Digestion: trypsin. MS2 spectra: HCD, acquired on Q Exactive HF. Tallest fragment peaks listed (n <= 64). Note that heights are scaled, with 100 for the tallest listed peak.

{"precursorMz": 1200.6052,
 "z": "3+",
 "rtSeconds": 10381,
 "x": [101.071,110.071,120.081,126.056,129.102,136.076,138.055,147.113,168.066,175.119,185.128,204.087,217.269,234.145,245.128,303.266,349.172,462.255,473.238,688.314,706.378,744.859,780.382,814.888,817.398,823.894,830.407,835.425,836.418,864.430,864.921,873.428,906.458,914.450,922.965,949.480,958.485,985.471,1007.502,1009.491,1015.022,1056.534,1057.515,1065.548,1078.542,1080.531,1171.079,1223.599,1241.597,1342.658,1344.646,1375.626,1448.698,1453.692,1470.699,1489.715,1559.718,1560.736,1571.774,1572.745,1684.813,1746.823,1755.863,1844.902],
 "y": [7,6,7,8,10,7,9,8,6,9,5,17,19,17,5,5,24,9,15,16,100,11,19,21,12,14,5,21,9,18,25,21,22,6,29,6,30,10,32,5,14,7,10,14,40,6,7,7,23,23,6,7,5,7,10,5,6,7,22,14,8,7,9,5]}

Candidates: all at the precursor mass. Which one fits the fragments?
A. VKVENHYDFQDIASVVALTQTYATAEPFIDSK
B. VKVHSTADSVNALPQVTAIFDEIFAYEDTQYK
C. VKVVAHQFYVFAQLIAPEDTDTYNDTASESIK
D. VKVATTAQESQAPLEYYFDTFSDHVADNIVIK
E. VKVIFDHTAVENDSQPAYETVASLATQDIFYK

The answer is A. The counts of b and y ions that match are 30 for A, 1 for B, 1 for C, 1 for D and 2 for E.

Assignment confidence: high, 99%
Annotated peaks: imm. Q = 101.071, imm. H = 110.071, imm. F = 120.081, y(1)-H2O = 129.102, imm. Y = 136.076, y(1) = 147.113, internal IA = 185.128, y(2) = 234.145, internal PF = 245.128, y(3) = 349.172, y(4) = 462.255, internal PFID = 473.238, b(11)^2 = 688.314, y(6) = 706.378, b(12)^2 = 744.859, b(13)^2 = 780.382, b(14)-H2O^2 = 814.888, y(7)-H2O = 817.398, b(14)^2 = 823.894, y(7) = 835.425, b(15)-H2O^2 = 864.430, b(15)-NH3^2 = 864.921, b(15)^2 = 873.428, y(8) = 906.458, b(16)-NH3^2 = 914.450, b(16)^2 = 922.965, b(17)-H2O^2 = 949.480, b(17)^2 = 958.485, b(8) = 985.471, y(9) = 1007.502, b(18)^2 = 1015.022, y(20)^2 = 1056.534, b(19)^2 = 1065.548, y(10) = 1078.542, b(21)-H2O^2 = 1171.079, y(11)-H2O = 1223.599, y(11) = 1241.597, y(12) = 1342.658, b(11) = 1375.626, y(13)-NH3 = 1453.692, y(13) = 1470.699, b(13) = 1559.718, y(14) = 1571.774, y(28)^2 = 1572.745, y(15) = 1684.813, y(16) = 1755.863, b(16) = 1844.902